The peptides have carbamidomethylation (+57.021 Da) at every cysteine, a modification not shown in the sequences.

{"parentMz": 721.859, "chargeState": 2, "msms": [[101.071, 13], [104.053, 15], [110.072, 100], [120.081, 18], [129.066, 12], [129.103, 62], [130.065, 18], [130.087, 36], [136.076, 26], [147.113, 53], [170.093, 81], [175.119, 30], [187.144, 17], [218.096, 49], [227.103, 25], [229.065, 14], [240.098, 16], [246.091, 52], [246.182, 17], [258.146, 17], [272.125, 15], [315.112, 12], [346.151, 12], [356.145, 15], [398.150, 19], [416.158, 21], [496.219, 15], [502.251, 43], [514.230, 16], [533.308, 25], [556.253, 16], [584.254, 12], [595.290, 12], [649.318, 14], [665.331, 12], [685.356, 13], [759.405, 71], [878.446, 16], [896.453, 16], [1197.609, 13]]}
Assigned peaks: y_1 (147.11) | y_2 (246.18) | y_4 (533.31) | y_6 (759.41) | y_7 (896.45) | b_2 (246.09) | y_1-H2O (129.10) | y_1-NH3 (130.09) | y_7-H2O (878.45) | b_2-NH3 (229.07) | b_3-H2O (315.11) | b_4-H2O (416.16) | a_2 (218.10) | int(PE) (227.10) | int(PEWT) (514.23) | M immonium (104.05) | H immonium (110.07)
Ranking:
1. NMSTIHPEWTVK: 99%
PTMs: none
Formula: C64H99N17O19S
Share of listed intensity explained: 57%
Backbone bonds with an ion: 6 of 11
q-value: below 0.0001
Taxon: Neurospora crassa
Order taken from the database: N1-M2, S3-I5, P7-E8, W9-T10

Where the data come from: Material from Neurospora crassa was analysed. Conditions of this sample: strain: FGSC 2489; genotype: wild type; medium: Vogel's salts, pre-grown on 2% sucrose; treatment: D-galacturonic acid + L-rhamnose; dose: 1 mM each; time: 2 minute. Digested with trypsin. Recorded on Q Exactive.